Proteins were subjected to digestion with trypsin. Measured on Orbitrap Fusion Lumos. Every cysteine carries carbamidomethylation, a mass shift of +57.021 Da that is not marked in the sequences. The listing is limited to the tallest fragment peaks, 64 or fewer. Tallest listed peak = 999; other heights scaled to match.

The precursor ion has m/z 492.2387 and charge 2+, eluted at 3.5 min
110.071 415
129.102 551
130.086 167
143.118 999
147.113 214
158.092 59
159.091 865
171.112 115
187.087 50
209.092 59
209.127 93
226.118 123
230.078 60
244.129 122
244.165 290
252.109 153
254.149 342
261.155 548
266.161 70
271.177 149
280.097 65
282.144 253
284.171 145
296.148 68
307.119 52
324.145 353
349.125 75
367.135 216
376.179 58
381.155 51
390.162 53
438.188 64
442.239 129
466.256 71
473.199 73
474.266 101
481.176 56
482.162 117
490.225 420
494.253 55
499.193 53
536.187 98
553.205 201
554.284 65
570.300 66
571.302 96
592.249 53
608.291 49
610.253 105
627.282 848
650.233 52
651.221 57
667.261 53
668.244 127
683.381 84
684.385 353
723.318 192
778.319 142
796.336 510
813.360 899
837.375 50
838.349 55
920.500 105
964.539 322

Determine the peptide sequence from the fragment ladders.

The neutral mass calculated from the precursor m/z 492.2387 and charge 2+ is 982.463 Da.

In the y series, reading runs from the C-terminus and begins at water plus a proton (19.018):
y1 147.113: +128.095 = K
y2 261.155: +114.042 = N
y3 376.179: +115.024 = D
y4 490.225: +114.046 = N
y5 627.282: +137.057 = H
y6 813.360: +186.078 = W
From the last y ion up to MH+: 170.11 = possibly A + V, or G + L/I (order not shown)

b-ion series, N-terminus onward, starting at 1.007 (a proton):
b2 171.112: +170.105 = possibly A + V, or G + L/I (order not shown)
b4 494.253: +323.141 = possibly H + W (order not shown)
b5 608.291: +114.038 = N
b6 723.318: +115.027 = D
Between the last b ion and the whole peptide (MH+ - H2O): 242.14 = possibly E + L/I, or K + N (order not shown)

The steps fix [170.105]WHNDNK, where a mass stands for residues that they leave open.

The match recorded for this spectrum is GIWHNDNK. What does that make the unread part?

170.105: GI, 170.106 by calculation
The whole peptide comes to 982.462 Da, against 982.463 measured.

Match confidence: 99%
Marked peaks:
| m/z | ion |
|---|---|
| 110.071 | immonium H |
| 129.102 | y1-H2O |
| 130.086 | y1-NH3 |
| 143.118 | a2 |
| 147.113 | y1 |
| 159.091 | immonium W |
| 171.112 | b2 |
| 230.078 | ND internal |
| 244.129 | y2-NH3 |
| 252.109 | HN internal |
| 261.155 | y2 |
| 296.148 | WH-CO internal |
| 324.145 | WH internal |
| 367.135 | HND internal |
| 376.179 | y3 |
| 438.188 | WHN internal |
| 466.256 | a4 |
| 473.199 | y4-NH3 |
| 481.176 | HNDN internal |
| 490.225 | y4 |
| 494.253 | b4 |
| 608.291 | b5 |
| 610.253 | y5-NH3 |
| 627.282 | y5 |
| 723.318 | b6 |
| 796.336 | y6-NH3 |
| 813.360 | y6 |